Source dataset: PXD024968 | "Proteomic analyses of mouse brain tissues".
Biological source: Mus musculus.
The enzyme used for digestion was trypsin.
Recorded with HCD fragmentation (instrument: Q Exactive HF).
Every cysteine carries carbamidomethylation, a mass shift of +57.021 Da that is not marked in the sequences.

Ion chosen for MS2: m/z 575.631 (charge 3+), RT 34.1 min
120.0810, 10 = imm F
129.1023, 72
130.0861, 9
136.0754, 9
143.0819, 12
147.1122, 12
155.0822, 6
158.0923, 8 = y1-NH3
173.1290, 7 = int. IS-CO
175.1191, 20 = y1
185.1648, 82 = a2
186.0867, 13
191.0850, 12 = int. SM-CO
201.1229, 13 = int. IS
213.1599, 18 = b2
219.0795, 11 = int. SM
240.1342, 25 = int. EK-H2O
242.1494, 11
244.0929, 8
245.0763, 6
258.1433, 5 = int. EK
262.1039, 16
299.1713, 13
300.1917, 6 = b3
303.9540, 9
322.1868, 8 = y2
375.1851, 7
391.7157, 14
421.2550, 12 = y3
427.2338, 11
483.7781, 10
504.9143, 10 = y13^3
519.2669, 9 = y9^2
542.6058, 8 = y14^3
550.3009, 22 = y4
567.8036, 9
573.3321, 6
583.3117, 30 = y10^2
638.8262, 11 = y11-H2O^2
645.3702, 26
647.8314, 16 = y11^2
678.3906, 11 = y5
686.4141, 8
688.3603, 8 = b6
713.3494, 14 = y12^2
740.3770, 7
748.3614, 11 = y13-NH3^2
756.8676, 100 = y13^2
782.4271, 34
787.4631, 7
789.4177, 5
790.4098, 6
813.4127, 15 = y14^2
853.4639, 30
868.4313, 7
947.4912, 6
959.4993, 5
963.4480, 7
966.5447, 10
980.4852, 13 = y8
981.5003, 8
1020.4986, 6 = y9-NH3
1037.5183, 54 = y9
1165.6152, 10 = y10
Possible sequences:
  VISMEKGGNMKEVFR | almost certain
Calculated monoisotopic mass: 1723.8749 Da
Backbone bonds with an ion: 12 of 14
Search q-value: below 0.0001
From protein: Creatine kinase M-type (Ckm, P07310)
Protein positions: 237-251
Protein's organism: Mus musculus
Observed mass: 1723.871 Da
Order not fixed by the main ion series: G8-M10
Looks chimeric with: NALAHALQSAR (2+), giving b2 186.0867, b3 299.1713, y6 645.3702, y7 782.4271, y8 853.4639, y9 966.5447